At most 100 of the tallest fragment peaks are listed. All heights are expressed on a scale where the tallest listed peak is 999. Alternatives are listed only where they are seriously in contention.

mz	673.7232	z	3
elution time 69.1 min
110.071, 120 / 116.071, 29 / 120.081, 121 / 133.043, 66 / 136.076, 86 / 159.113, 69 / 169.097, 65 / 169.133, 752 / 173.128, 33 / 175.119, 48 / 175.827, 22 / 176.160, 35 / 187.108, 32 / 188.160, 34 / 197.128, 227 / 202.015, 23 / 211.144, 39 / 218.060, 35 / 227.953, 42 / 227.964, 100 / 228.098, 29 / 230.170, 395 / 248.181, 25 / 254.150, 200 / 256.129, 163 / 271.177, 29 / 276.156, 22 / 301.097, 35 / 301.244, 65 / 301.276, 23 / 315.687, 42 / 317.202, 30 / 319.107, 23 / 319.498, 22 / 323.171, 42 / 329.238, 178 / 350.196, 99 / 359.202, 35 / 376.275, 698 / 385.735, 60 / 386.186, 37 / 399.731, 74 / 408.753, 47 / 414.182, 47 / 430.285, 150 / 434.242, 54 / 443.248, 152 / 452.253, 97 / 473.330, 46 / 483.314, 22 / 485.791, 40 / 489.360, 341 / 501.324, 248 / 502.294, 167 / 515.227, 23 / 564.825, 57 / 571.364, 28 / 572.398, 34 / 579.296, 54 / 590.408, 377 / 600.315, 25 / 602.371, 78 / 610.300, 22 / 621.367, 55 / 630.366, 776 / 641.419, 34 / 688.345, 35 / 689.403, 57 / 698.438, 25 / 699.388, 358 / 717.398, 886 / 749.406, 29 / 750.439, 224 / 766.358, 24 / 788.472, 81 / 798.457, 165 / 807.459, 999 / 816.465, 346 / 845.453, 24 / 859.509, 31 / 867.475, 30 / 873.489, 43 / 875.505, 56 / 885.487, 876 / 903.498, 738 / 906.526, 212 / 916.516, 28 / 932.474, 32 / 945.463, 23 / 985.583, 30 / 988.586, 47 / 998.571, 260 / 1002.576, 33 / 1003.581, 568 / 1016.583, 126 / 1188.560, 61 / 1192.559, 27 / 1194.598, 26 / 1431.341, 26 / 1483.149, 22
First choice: (+229.16)-VTAESVSLPVGC(+57.02)TLK(+229.16)
Probability: 0.99
Molecular formula: C83[13C]8H157N19[15N]2O27S; Explained intensity: 81%; Backbone bonds with an ion: 14 of 14; Stretches of unproven order: none
Assigned peaks:
imm. C(cam) 133.043
SV-28 internal 159.113
SV-18 internal 169.097
PV-28 internal 169.133
SV internal 187.108
PV internal 197.128
LP internal 211.144
GC(+57.02) internal 218.060
intact tag 230.170
PVG internal 254.150
GC(+57.02)T-18 internal 301.097
a1 301.244
GC(+57.02)T internal 319.107
b1 329.238
y1 376.275
PVGC(+57.02) internal 414.182
b2 430.285
a3 473.330
b3-18 483.314
y2 489.360
b3 501.324
y7^2 502.294
PVGC(+57.02)T internal 515.227
y3-18 572.398
y3 590.408
a4 602.371
b4 630.366
a5 689.403
b5-18 699.388
b5 717.398
y4 750.439
a6 788.472
b6-18 798.457
y5 807.459
b6 816.465
a7 875.505
b7-18 885.487
b7 903.498
y6 906.526
a8 988.586
b8-18 998.571
y7 1003.581
b8 1016.583

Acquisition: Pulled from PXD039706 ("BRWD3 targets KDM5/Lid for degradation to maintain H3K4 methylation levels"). This sample is of Drosophila melanogaster origin. Recorded for this sample: material: embryos; time: 18-24 h after egg laying; extract: anti-HA immunoprecipitation; mixed conditions: BRWD3-HA IP and Oregon-R control IP, 3 replicates each. Protease used: trypsin. Measured on Orbitrap Fusion (HCD).